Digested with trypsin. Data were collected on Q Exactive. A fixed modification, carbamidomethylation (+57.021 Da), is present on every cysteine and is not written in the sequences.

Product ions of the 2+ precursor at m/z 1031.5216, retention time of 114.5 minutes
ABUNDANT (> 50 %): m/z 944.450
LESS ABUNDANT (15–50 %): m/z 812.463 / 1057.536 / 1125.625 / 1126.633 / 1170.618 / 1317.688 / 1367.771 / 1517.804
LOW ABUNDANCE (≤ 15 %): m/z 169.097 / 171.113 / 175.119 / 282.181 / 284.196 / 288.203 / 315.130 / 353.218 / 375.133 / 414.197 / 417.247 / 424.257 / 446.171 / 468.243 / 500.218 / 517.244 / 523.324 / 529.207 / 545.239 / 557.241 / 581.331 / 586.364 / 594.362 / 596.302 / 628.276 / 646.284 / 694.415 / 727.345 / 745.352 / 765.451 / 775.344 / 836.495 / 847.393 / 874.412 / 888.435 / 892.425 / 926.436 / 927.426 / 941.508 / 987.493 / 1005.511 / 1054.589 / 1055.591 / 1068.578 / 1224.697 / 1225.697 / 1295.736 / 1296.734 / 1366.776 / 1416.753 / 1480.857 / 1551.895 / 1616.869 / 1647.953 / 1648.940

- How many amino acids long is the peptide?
  19 amino acid residues.

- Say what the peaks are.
  * 175.119 = y1 +R
* 288.203 = y2 +L
* 417.247 = y3 +E
* 847.393 = y7
* 944.450 = y8 +P
* 1057.536 = y9 +L
* 1170.618 = y10 +I
* 1317.688 = y11 +F
* 1416.753 = y12 +V
* 1517.804 = y13 +T
* 1616.869 = y14 +V
* 375.133 = b4
* 446.171 = b5 +A
* 545.239 = b6 +V
* 646.284 = b7 +T
* 745.352 = b8 +V
* 892.425 = b9 +F
* 1005.511 = b10 +I
* 926.436 = y8-H2O
* 927.426 = y8-NH3
* 628.276 = b7-H2O
* 727.345 = b8-H2O
* 874.412 = b9-H2O
* 987.493 = b10-H2O
* 517.244 = a6
* 171.113 = int(AV)
* 315.130 = int(GADA)

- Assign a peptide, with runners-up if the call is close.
  MGADAVTVFILPPSMDELR, 99%

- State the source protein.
  Guanylate kinase (gmk, A0ABX6EJW6, Methylocystis rosea), residues 120 to 138.

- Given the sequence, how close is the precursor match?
  The error is +0.6 ppm, given a calculated m/z of 1031.5210.